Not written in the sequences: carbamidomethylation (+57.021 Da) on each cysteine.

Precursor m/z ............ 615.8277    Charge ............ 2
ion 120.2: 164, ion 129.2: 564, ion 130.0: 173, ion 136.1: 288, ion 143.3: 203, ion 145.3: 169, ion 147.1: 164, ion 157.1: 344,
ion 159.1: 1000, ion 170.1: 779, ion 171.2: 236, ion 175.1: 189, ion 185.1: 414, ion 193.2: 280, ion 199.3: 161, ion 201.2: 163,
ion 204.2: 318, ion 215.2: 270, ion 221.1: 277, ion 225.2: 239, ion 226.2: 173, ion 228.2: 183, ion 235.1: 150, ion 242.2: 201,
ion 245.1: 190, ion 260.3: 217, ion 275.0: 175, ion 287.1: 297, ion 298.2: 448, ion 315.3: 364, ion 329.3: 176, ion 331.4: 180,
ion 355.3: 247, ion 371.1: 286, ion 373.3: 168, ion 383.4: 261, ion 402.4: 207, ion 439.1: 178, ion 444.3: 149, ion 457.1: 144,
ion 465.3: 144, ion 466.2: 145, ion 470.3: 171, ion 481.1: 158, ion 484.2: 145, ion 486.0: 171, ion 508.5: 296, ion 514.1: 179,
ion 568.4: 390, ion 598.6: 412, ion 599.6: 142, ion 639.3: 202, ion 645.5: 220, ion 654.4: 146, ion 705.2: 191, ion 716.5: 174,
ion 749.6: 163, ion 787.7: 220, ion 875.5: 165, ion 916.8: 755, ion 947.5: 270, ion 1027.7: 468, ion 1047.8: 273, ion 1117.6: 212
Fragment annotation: y1 (147.1), y2 (260.3), y3 (331.4), y4 (402.4), y7 (645.5), y8 (716.5), y10 (916.8), b2 (315.3), b3 (444.3), y1-18 (129.2), y2-18 (242.2), b2-17 (298.2), b5-18 (568.4), a2 (287.1)
Best hit: WQEAATAAAALK
Est. probability: 99%
PTMs: none; Molecular formula: C55H87N15O17; Monoisotopic mass: 1229.6404 Da; Intensity explained: 26%; Bonds covered: 8 of 11; Order not shown by the fragments: W1-Q2, T6-A8

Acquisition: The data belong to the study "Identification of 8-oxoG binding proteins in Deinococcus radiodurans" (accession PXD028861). Sample source (organism): Deinococcus radiodurans R1 = ATCC 13939 = DSM 20539. Conditions of this sample: strain: R1 (ATCC 13939); material: whole-cell lysate; genotype: wild type; treatment: 8-oxoG-modified RNA bait; medium: TGY; time: harvested at OD600 0.8; extract: RNA affinity pull-down eluate. Enzyme: trypsin. Ion dissociation was performed by HCD. Fragment m/z values are accurate only to about 0.5.